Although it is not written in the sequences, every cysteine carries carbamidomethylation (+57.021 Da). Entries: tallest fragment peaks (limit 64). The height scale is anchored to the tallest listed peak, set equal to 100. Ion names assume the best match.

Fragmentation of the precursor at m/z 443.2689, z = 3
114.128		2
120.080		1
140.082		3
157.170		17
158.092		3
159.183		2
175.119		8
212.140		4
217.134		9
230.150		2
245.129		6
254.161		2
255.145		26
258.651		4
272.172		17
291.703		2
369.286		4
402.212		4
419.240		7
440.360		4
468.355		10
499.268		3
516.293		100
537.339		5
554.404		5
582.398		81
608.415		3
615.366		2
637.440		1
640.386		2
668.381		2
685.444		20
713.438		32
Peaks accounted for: 175.12 y1 | 272.17 y2 | 419.24 y3 | 516.29 y4 | 258.65 y4²⁺ | 615.37 y5 | 369.29 b3 | 468.36 b4 | 582.40 b5 | 291.70 b5²⁺ | 713.44 b6 | 158.09 y1-NH3 | 254.16 y2-H2O | 255.15 y2-NH3 | 402.21 y3-NH3 | 499.27 y4-NH3 | 157.17 a1 | 440.36 a4 | 554.40 a5 | 685.44 a6 | 217.13 internal PF-CO | 245.13 internal PF | 120.08 F immonium
Putative peptide: (me2)-K(me2)LAVNMVPFPR (90%)
Calculated mass: 1326.7846 Da
Matched intensity: 93%
Backbone bonds with an ion: 8 of 10
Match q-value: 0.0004
Observed mass: 1326.785 Da
Stretches of unproven order: K1-A3

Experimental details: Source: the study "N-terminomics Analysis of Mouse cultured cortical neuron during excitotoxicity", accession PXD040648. Sample organism: Mus musculus. Sample conditions: strain: C57BL/6; material: primary cortical neurons (embryonic, 7 days in vitro); medium: neurobasal medium with B27; extract: N-terminal peptide enrichment (TAILS); fraction: fraction 1. Protease: trypsin. Spectra were acquired by HCD fragmentation; the instrument was LTQ Orbitrap.